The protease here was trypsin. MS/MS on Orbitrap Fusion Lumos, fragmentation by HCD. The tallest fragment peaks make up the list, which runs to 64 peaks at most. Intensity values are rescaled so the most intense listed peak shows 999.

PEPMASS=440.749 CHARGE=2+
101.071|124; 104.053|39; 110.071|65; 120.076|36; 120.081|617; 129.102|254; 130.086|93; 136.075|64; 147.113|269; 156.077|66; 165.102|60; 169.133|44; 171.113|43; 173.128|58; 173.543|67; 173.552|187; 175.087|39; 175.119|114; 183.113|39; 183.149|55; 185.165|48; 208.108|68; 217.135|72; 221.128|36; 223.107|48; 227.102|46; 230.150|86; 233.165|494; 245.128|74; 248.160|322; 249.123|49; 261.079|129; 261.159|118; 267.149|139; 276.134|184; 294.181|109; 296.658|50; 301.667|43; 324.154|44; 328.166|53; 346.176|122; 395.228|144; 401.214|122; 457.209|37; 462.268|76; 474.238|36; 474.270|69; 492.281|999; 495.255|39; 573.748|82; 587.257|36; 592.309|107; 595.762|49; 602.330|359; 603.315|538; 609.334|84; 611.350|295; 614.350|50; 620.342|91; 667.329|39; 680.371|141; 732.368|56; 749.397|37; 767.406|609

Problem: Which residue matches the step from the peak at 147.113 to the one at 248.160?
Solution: Gap of 101.047 observed, consistent with residue mass 101.048 for threonine (T).

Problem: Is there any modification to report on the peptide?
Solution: Modifications to report: none.

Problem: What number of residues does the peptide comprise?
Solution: Residues: 7.

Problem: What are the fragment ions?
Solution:
492.281: y4
120.081: immonium F
767.406: y6
603.315: y5-NH3
233.165: a2
602.330: y5-H2O
248.160: y2
147.113: y1
129.102: y1-H2O
276.134: internal-FQ
395.228: y3
101.071: immonium Q
346.176: internal-PFT
261.159: b2
130.086: y1-NH3
620.342: y5
230.150: y2-H2O
245.128: internal-PF
217.135: internal-PF-CO
474.270: y4-H2O
328.166: internal-PFT-H2O
249.123: internal-FT
301.667: y5-H2O^2
749.397: y6-H2O
474.238: internal-QPFT
221.128: internal-FT-CO

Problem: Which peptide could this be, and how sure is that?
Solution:
1. IFQPFTK - 99%

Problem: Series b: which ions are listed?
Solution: b2.

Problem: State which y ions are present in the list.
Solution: y1, y2, y3, y4, y5 and y6.

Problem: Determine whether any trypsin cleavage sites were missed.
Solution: None.

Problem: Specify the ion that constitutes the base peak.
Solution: m/z 492.281 is due to y4, that is, the last 4 residues (PFTK), charge 1+.